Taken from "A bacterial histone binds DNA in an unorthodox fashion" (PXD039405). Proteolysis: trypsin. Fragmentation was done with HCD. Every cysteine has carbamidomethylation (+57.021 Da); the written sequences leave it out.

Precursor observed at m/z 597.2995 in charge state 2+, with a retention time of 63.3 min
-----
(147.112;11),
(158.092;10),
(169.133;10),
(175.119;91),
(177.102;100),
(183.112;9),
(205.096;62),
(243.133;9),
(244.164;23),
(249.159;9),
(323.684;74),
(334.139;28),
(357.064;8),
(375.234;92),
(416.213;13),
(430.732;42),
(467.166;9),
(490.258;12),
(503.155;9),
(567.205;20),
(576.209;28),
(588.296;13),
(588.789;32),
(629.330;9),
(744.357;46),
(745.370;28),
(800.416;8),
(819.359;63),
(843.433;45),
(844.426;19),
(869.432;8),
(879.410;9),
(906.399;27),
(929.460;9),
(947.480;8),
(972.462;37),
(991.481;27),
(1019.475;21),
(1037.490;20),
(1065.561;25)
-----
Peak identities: 177.102 is a2; 375.234 is y3; 175.119 is y1; 323.684 is y5^2; 819.359 is b7; 205.096 is b2; 744.357 is y6-NH3; 843.433 is y7-NH3; 430.732 is y7^2; 972.462 is y8-NH3; 588.789 is prec-NH3^2; 334.139 is b3; 991.481 is a9; 906.399 is b8; 1019.475 is b9; 588.296 is prec-H2O^2; 490.258 is y4; 158.092 is y1-NH3; 629.330 is y5-NH3
Peptide: GFEVDRDSLR, 99%
Formula: C50H80N16O18
Precursor mass error: +0.7 ppm
Cleavages seen: 7 of 9
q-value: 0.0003
Order taken from the database: G1-F2, V4-D5